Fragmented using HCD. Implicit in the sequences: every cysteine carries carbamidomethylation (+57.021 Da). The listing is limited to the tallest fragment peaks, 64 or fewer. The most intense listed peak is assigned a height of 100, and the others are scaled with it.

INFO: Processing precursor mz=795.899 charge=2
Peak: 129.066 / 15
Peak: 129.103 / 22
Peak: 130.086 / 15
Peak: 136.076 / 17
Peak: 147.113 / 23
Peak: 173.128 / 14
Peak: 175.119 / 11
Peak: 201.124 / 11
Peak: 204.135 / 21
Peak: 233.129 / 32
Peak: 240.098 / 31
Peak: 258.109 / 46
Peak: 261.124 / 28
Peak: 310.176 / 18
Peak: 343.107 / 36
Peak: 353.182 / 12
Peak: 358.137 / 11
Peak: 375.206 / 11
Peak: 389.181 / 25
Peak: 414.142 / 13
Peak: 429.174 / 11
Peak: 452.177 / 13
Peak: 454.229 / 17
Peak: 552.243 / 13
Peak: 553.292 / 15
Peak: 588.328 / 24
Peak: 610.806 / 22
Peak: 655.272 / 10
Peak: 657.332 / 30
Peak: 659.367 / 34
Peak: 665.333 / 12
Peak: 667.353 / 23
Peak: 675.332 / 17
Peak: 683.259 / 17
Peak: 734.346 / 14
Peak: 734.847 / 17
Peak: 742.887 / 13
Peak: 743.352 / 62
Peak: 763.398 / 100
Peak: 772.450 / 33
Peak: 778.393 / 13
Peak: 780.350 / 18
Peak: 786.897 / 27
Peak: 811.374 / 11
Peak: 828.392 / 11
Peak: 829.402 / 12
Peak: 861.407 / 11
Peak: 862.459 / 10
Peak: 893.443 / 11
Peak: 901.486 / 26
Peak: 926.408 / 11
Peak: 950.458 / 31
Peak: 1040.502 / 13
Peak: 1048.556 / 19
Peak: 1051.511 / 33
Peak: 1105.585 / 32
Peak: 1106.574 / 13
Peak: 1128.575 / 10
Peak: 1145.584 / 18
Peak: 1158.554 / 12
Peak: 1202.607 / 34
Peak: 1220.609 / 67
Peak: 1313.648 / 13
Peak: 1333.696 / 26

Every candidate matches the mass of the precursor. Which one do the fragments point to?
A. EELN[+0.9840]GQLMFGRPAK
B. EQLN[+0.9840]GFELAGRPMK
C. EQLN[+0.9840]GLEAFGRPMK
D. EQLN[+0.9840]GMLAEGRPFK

B, peptide EQLN[+0.9840]GFELAGRPMK. A count of matched b and y ions gives 1 for A, 16 for B, 13 for C and 9 for D.

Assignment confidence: 0.99
Fragment annotation:
147.113: y1
375.206: y3
588.328: y5
659.367: y6
772.450: y7
901.486: y8
1048.556: y9
1105.585: y10
553.292: y10(2+)
1220.609: y11
610.806: y11(2+)
1333.696: y12
667.353: y12(2+)
258.109: b2
1313.648: b12
657.332: b12(2+)
129.103: y1-H2O
130.086: y1-NH3
261.124: y2-NH3
1202.607: y11-H2O
240.098: b2-H2O
353.182: b3-H2O
786.897: parent-H2O(2+)
129.066: int(AG)